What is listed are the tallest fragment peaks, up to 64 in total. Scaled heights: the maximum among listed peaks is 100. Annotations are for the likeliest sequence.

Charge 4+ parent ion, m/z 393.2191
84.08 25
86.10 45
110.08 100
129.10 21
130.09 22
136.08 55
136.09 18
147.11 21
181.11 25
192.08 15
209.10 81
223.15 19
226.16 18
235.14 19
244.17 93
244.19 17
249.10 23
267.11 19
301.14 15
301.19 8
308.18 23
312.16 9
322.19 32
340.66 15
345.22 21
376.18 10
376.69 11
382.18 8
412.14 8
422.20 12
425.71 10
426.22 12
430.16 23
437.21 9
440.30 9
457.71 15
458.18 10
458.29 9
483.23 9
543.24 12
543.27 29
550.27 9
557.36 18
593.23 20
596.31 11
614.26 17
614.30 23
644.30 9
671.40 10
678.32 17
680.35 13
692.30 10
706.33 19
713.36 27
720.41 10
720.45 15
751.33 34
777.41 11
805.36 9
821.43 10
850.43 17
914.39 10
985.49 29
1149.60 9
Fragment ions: 147.11 (y1+); 244.17 (y2+); 345.22 (y3+); 557.36 (y5+); 1149.60 (y9+); 308.18 (b3+); 713.36 (b6+); 850.43 (b7+); 425.71 (b7++); 129.10 (y1-H2O+); 130.09 (y1-NH3+); 226.16 (y2-H2O+)
ID: VAHIYEHYVLTPK, 0.99
Modifications: none | Elemental formula: C75H112N18O19 | Precursor mass error: +7.7 ppm | Explained intensity: 23% | Bonds covered: 8 of 12 | Protein: Outer membrane protein C (F7218_06845, A0A7K1P1U7) | Protein positions: 305-317 | Protein's organism: Helicobacter pylori | Observed mass: 1568.847 Da | Stretches of unproven order: V1-H3, Y5-E6, V9-L10

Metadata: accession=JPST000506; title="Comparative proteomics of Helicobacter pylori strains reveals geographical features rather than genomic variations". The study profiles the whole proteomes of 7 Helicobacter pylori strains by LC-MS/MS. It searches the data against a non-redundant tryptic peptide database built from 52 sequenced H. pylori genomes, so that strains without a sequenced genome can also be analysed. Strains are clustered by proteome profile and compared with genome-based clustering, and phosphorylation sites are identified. The sample: organism: Helicobacter pylori. The peptides result from digestion with trypsin.